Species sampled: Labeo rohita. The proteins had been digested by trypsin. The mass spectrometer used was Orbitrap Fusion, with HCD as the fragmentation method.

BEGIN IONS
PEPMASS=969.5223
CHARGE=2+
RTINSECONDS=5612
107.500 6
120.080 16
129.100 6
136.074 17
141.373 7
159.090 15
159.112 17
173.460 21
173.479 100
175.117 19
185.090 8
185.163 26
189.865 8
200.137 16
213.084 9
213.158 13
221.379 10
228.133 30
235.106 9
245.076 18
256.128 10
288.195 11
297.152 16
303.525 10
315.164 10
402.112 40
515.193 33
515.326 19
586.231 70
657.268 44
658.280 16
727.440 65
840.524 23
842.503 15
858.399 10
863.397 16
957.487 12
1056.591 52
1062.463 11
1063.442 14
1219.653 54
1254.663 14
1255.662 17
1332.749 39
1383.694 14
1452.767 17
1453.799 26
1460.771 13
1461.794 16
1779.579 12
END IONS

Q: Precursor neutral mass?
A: The expression (m/z − 1.00728) × 2 evaluates to 1937.030 Da.

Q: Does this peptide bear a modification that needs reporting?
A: The answer is no.

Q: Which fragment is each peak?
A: y1+ +R at 175.117; y2+ +L at 288.195; y7+ at 727.440; y8+ +I at 840.524; y10+ +SE at 1056.591; y11+ +Y at 1219.653; y12+ +L at 1332.749; b2+ +NL at 228.133; b3+ +S at 315.164; b3-H2O+ at 297.152; a2+ at 200.137; int PAS at 256.128; imm. Y at 136.074

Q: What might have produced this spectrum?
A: NLSYQLYSEIPASALLR (high)

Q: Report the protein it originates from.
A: Plakophilin-3-like isoform X1 (ROHU_014031, A0A498MTC8), residues 591 to 607; number of other genes with the same peptide: 1.